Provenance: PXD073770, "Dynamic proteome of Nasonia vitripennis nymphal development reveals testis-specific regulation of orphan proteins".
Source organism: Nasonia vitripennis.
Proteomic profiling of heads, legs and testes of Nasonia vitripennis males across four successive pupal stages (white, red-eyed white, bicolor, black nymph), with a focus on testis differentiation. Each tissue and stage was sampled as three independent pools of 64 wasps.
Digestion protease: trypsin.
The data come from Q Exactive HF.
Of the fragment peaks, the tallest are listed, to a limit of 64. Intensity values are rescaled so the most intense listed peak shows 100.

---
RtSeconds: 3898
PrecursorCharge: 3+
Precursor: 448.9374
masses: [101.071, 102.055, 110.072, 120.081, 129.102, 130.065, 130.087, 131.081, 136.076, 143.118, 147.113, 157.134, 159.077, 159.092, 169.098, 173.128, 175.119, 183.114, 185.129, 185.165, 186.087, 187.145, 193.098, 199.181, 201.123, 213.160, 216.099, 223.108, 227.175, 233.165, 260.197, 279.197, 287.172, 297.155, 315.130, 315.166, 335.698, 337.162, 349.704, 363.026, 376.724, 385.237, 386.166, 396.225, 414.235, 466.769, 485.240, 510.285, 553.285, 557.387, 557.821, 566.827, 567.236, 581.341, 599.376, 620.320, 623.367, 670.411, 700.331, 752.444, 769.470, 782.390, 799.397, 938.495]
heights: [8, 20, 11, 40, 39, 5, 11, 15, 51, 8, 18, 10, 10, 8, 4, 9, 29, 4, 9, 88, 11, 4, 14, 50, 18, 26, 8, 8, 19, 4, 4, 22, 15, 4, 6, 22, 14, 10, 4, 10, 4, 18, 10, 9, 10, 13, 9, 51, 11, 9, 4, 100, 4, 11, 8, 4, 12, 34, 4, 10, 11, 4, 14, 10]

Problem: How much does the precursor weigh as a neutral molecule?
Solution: 1343.790 Da, i.e. (m/z − 1.00728) × 3.

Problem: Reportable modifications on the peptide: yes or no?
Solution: None to report.

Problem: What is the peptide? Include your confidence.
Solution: VIISYPDLLRR [99%]

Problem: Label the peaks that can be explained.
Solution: y1 (175.119); y4 (557.387); y4^2 (279.197); y6 (769.470); y6^2 (385.237); y7^2 (466.769); y8^2 (510.285); y9^2 (566.827); y10^2 (623.367); b2 (213.160); y6-17 (752.444); y6-17^2 (376.724); y9-18^2 (557.821); a2 (185.165); int. IS-28 (173.128); int. IS-18 (183.114); int. II-28 (199.181); int. IS (201.123); int. II (227.175); imm. Y (136.076)

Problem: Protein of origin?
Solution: Uridine 5'-monophosphate synthase (100123466, A0A7M7GGZ4), residues 39 to 49.

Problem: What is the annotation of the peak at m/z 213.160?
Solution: m/z 213.160 is due to b2, that is, the first 2 residues (VI), charge 1+.

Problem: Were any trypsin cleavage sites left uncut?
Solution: It contains 1, located after R10.

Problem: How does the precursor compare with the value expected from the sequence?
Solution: The m/z should be 448.9381 in theory, so the error is -1.6 ppm.